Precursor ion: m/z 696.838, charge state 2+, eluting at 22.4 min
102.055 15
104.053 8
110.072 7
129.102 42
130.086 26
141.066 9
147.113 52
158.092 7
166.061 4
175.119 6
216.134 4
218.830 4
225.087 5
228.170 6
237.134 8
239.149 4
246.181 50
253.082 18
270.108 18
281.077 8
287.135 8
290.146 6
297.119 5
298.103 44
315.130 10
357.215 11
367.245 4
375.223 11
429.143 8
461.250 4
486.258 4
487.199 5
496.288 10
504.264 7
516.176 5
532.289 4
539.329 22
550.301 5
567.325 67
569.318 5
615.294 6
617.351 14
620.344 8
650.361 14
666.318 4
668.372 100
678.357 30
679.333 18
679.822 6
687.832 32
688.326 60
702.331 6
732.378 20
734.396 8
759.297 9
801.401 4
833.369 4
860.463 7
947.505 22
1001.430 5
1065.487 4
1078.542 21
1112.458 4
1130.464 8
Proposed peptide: QE[Carbamidomethyl]MSKDLEEVK (0.70)
Explained peaks:
147.11	y1
246.18	y2
375.22	y3
504.26	y4
617.35	y5
732.38	y6
947.51	y8
1078.54	y9
315.13	b2
129.10	y1-H2O
130.09	y1-NH3
228.17	y2-H2O
357.22	y3-H2O
486.26	y4-H2O
297.12	b2-H2O
298.10	b2-NH3
429.14	b3-NH3
516.18	b4-NH3
759.30	b6-NH3
1001.43	b8-NH3
1130.46	b9-NH3
287.14	a2
687.83	precursor-H2O++
688.33	precursor-NH3++
216.13	internal SK
102.06	immonium E
104.05	immonium M

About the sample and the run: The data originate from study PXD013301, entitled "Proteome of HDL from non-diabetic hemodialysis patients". The sample material stems from Homo sapiens. Sample details: material: HDL from plasma; clinical group: hemodialysis, non-diabetic. Cleaved with trypsin. Which instrument? Q Exactive.